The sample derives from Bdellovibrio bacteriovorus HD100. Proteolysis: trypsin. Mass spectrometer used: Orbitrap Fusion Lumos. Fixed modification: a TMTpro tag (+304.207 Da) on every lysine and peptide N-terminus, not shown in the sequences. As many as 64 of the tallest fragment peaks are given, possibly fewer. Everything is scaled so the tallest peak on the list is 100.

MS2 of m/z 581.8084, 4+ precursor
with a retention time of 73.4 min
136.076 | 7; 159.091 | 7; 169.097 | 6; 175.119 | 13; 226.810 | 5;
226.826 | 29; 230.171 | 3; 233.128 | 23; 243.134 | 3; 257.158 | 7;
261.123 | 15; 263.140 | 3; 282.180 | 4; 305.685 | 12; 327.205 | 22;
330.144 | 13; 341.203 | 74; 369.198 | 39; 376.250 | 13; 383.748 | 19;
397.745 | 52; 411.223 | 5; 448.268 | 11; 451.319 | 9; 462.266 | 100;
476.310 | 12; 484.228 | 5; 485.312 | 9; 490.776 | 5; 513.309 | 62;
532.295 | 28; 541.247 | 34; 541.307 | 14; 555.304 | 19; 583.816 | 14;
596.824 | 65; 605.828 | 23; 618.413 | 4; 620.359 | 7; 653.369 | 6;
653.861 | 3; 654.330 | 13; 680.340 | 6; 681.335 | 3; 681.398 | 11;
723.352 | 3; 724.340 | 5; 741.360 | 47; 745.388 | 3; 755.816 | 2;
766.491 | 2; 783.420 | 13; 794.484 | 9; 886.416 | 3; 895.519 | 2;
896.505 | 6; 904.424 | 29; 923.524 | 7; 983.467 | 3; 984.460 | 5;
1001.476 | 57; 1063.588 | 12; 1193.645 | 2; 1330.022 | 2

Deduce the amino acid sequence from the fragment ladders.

Precursor record: m/z 581.8084 | charge 4+ | neutral mass 2323.204 Da.

For the y series, read from the C-terminus and start from water plus a proton (19.018):
y1 175.119: +156.101 = R
y3 369.198: +194.079 = a mass that would fit G + H
y4 484.228: +115.030 = D
y5 541.247: +57.019 = G
y6 654.330: +113.083 = L/I
y7 741.360: +87.030 = S
y8 904.424: +163.064 = Y
y9 1001.476: +97.052 = P
Step from the final y ion to the whole peptide (MH+): 1322.74 = an unassigned stretch

Start at 1.007 (a proton) and follow the b series from the N-terminus:
b1 376.250: +375.243 = A with the terminal +304.21
b2 513.309: +137.059 = H
b4 681.398: +168.089 = a mass that would fit A + P
b5 794.484: +113.086 = L/I
b6 923.524: +129.040 = E

Given the precursor mass, the b ion at 923.524 and the y ion at 1001.476 break bonds that are 400.22 apart: an unassigned stretch

That gives AH[168.089 Da]LE[400.22 Da]PYSLGD[194.079 Da]R; these steps do not settle the rest. I and L are not distinguished.

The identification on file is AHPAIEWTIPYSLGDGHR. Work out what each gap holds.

PA weighs 168.090, for the gap of 168.089.
WTI weighs 400.211, for the gap of 400.22.
GH weighs 194.080, for the gap of 194.079.
The whole peptide comes to 2323.203 Da, against 2323.204 measured.

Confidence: almost certain
Annotated peaks:
175.119: y1
369.198: y3
484.228: y4
541.247: y5
654.330: y6
741.360: y7
904.424: y8
1001.476: y9
376.250: b1
513.309: b2
257.158: b2 2+
305.685: b3 2+
681.398: b4
341.203: b4 2+
794.484: b5
397.745: b5 2+
923.524: b6
462.266: b6 2+
555.304: b7 2+
605.828: b8 2+
723.352: y7-H2O
724.340: y7-NH3
886.416: y8-H2O
983.467: y9-H2O
596.824: b8-H2O 2+
653.369: b9-H2O 2+
783.420: b11-H2O 2+
485.312: a2
766.491: a5
169.097: internal-PA
233.128: internal-PY-CO
243.134: internal-IE
261.123: internal-PY
282.180: internal-PAI
411.223: internal-PAIE
136.076: imm Y
159.091: imm W